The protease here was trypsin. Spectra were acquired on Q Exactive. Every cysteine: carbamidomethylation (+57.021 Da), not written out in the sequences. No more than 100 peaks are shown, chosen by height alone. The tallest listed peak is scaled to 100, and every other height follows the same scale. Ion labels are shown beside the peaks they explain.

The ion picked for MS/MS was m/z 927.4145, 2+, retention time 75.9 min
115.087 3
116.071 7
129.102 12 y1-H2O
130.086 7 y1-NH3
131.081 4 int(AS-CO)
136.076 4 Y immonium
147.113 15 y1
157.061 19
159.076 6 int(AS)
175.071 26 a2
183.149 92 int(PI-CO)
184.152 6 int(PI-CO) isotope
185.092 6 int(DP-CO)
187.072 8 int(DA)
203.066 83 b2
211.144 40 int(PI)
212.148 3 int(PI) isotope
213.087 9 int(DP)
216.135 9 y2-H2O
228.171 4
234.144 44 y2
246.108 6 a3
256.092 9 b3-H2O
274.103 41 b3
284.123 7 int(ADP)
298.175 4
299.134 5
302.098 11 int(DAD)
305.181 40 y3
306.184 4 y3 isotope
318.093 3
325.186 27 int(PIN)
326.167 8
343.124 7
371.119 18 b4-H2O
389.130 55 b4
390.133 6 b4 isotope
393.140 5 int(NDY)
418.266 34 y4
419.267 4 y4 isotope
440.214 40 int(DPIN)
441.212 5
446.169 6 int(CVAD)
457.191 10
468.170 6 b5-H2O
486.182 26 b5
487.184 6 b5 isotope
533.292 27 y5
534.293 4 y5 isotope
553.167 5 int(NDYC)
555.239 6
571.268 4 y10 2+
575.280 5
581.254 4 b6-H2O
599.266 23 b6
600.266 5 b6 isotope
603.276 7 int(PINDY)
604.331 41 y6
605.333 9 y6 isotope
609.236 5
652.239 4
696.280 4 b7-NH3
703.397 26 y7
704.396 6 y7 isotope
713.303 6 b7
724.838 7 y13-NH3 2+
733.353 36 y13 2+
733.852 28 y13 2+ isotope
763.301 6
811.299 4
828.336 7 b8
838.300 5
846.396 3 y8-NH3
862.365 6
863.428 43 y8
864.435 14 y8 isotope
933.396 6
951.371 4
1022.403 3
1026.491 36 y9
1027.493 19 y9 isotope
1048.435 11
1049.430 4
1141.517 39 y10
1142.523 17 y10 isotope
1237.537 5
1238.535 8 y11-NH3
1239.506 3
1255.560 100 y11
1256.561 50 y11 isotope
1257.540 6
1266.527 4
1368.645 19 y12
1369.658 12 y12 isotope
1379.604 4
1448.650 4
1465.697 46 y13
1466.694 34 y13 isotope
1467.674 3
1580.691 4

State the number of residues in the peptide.
Number of residues: 17.

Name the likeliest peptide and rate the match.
{"SDADPINDYCVADLASK": "99%"}

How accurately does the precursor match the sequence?
Calculation gives m/z 927.4147, hence an error of -0.2 ppm.